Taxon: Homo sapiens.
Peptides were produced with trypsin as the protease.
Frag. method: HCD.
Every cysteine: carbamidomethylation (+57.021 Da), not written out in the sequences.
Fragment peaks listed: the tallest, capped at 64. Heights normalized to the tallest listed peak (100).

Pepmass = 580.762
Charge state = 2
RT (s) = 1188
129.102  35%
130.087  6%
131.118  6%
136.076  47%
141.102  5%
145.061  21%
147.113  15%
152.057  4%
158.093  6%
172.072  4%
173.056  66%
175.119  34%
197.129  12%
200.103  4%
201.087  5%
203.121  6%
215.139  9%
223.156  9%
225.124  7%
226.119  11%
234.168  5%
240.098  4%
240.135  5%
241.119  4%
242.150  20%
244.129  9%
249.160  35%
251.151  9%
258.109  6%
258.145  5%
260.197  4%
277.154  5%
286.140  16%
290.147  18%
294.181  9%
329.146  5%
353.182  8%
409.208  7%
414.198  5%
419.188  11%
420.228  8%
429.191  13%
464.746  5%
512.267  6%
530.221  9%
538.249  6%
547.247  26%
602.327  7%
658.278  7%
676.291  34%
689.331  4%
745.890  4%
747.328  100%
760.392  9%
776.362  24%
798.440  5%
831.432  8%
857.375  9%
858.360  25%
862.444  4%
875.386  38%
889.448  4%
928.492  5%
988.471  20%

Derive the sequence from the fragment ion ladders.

Precursor record: m/z 580.762 | charge 2+ | neutral mass 1159.509 Da.

The y series goes from the C-terminus, and its starting value is water plus a proton (19.018):
y1 175.119: +156.101 = R
y2 290.147: +115.028 = D
y3 419.188: +129.041 = E
y4 547.247: +128.059 = Q
y5 676.291: +129.044 = E
y6 747.328: +71.037 = A
y7 875.386: +128.058 = Q
y8 988.471: +113.085 = L/I
End of the y ladder to MH+: 172.05 = possibly D + G (order not shown)

Reading from the N-terminal end, the b series starts at a proton (1.007):
b(n) 173.056: +172.049 = possibly D + G (order not shown)
b(n) 286.140: +113.084 = L/I
b(n) 414.198: +128.058 = Q

Result: [172.049]LQAEQEDR, incomplete where a mass is shown. I and L are not distinguished.

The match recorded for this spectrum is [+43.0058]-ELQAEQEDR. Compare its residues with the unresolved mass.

172.049 = [+43.0058]-E (calculated 172.048)
Whole peptide: calculated 1159.511 Da, measured 1159.509.

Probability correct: 99%
Ion assignments: 145.06 -> a_1, 158.09 -> y_1-17, 173.06 -> b_1, 175.12 -> y_1, 200.10 -> int. QA, 201.09 -> int. AE, 240.10 -> int. EQ-18, 242.15 -> int. LQ, 258.11 -> int. EQ, 258.15 -> a_2, 286.14 -> b_2, 290.15 -> y_2, 329.15 -> int. QAE, 414.20 -> b_3, 419.19 -> y_3, 429.19 -> y_7-18^2, 530.22 -> y_4-17, 547.25 -> y_4, 658.28 -> y_5-18, 676.29 -> y_5, 747.33 -> y_6, 857.38 -> y_7-18, 858.36 -> y_7-17, 875.39 -> y_7, 988.47 -> y_8